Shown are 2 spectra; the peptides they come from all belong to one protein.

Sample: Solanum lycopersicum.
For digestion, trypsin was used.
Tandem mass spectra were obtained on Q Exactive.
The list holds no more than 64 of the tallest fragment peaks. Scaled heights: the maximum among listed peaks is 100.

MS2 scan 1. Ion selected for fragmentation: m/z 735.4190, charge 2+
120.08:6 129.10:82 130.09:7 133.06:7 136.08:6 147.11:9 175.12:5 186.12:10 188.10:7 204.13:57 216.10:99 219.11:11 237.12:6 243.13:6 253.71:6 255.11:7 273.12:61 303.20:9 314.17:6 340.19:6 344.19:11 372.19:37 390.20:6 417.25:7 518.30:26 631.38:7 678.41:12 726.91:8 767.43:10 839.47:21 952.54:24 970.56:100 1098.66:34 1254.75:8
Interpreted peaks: y1-H2O 129.10 | y1-NH3 130.09 | y1 147.11 | y2-H2O 186.12 | a2 188.10 | y2 204.13 | b2 216.10 | EI internal 243.13 | b3-H2O 255.11 | b3 273.12 | y3 303.20 | PEI internal 340.19 | a4 344.19 | b4 372.19 | y4 417.25 | y5 518.30 | y6 631.38 | y13²⁺ 678.41 | precursor-NH3²⁺ 726.91 | b8 839.47 | b9 952.54 | y9 970.56 | y10 1098.66 | y12 1254.75
Leading candidate: NTGVKPEILTNVGK - confident

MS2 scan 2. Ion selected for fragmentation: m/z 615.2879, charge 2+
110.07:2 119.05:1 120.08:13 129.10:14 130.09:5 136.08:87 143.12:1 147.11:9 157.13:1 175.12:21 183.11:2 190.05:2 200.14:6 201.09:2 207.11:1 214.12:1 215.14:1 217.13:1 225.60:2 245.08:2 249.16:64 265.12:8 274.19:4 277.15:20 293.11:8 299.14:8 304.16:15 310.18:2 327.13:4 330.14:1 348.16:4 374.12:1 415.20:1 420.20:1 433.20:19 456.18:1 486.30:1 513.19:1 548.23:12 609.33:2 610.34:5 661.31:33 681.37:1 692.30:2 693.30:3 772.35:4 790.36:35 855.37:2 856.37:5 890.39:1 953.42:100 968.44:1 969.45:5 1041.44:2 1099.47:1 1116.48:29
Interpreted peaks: immonium Y 136.08 | y1 175.12 | DE internal 245.08 | a2 249.16 | YE-CO internal 265.12 | b2 277.15 | YE internal 293.11 | YY-CO internal 299.14 | y2 304.16 | YY internal 327.13 | DEE internal 374.12 | y3-H2O 415.20 | y3 433.20 | YYE internal 456.18 | y4 548.23 | y5 661.31 | y6-H2O 772.35 | y6 790.36 | y7 953.42 | y8-NH3 1099.47 | y8 1116.48
Leading candidate: IYYELDEER - confident

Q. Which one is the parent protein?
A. 2-oxoglutarate dehydrogenase, mitochondrial (LOC101259749, A0A3Q7HH10).

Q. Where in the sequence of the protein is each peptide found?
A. NTGVKPEILTNVGK (417-430), IYYELDEER (728-736).

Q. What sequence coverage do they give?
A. 23 of 846 residues, which is 3%.